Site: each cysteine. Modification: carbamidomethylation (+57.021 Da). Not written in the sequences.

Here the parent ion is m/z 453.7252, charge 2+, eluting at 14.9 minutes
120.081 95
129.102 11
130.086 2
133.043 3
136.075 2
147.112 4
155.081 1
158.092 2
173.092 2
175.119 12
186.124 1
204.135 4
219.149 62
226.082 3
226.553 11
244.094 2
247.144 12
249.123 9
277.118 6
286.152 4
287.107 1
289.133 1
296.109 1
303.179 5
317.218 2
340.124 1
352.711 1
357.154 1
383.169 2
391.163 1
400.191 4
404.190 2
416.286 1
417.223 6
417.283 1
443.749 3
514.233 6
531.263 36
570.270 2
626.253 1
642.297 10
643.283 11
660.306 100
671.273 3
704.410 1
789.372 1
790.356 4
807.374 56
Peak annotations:
660.306,y5
120.081,Imm-F
219.149,a2
807.374,y6
531.263,y4
247.144,b2
175.119,y1
643.283,y5-NH3
642.297,y5-H2O
249.123,int. FE-CO
417.223,y3
277.118,int. FE
514.233,y4-NH3
303.179,y2
400.191,y3-NH3
286.152,y2-NH3
226.082,int. EN-H2O
158.092,y1-NH3
404.190,y6²⁺
244.094,int. EN
789.372,y6-H2O
391.163,int. FEN
357.154,int. NNQ
Sequence: VFENNQR 0.99
Monoisotopic mass: 905.4355 Da
Mass error: +0.4 ppm
Protein: Acetyltransferase, ribosomal protein N-acetylase (Ferpe_1611, H9UDS7)
Protein's organism: Fervidobacterium pennivorans
Observed mass: 905.436 Da

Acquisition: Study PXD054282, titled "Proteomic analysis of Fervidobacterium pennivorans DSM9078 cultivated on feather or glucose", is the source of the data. The sample under study is from Fervidobacterium pennivorans DSM 9078. Proteins were extracted by bead-beating, briefly run into SDS-PAGE as a single band, alkylated and digested with trypsin. Peptides were analysed on an Orbitrap Exploris 480 in data-dependent mode and quantified by spectral counting. Sample details: strain: DSM 9078; genome: CP003260. The digestion used trypsin. Instrument used: Orbitrap Exploris 480.